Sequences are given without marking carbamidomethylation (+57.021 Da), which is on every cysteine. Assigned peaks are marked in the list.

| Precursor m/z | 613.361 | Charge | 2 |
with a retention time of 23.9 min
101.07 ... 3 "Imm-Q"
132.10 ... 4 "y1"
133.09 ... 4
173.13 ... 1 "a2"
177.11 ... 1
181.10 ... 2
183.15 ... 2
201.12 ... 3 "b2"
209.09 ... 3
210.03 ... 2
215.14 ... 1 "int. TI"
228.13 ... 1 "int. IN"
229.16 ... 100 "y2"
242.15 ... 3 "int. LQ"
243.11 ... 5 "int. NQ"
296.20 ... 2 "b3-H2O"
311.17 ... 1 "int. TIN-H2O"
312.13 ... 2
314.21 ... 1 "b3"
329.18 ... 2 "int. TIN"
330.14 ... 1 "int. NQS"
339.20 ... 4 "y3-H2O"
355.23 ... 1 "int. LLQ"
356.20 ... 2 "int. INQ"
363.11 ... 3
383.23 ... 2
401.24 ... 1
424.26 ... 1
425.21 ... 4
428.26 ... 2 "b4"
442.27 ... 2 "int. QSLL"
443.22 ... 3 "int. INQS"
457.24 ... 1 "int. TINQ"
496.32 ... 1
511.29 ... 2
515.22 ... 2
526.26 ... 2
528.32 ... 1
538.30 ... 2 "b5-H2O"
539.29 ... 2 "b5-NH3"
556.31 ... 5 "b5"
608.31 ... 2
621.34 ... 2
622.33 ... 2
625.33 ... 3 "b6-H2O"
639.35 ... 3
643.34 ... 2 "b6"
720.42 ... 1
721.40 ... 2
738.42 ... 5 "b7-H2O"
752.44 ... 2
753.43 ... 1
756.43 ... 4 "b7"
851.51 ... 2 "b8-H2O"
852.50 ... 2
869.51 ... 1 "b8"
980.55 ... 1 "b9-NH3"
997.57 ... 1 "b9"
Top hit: VTINQSLLQPL, confident, 99%
Cleavages seen: 9 of 10; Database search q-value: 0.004; Stretches of unproven order: V1-T2

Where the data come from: organism=Homo sapiens. Conditions of this sample: material: sperm; extract: acid-extracted protamines, gel bands of protamine 1 and 2. The sample was digested using chymotrypsin. Run on Orbitrap Fusion Lumos.